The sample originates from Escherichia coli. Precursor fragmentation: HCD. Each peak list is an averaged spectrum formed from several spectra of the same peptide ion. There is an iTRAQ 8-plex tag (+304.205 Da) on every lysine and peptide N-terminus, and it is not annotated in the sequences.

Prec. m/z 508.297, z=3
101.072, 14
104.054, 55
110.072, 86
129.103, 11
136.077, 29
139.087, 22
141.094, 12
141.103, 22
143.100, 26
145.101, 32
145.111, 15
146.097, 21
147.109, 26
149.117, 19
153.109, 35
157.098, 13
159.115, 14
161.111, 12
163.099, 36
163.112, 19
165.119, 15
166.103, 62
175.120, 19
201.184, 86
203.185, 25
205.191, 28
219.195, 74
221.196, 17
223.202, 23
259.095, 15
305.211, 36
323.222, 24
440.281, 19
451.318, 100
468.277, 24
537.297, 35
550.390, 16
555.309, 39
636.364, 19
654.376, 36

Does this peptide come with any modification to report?
No.

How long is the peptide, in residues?
Length: 8 residues.

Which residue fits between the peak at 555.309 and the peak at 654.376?
The gap comes to 99.067. The residue that fits is valine (V), residue mass 99.068.

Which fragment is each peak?
451.32 = y(1) +K, 550.39 = y(2) +V, 468.28 = b(1) +Y, 555.31 = b(2) +S, 654.38 = b(3) +V, 537.30 = b(2)-18, 636.36 = b(3)-18, 440.28 = a(1), 104.05 = imm. M, 136.08 = imm. Y, 305.21 = tag ion

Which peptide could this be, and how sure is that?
{"YSVMTSVK": 0.99}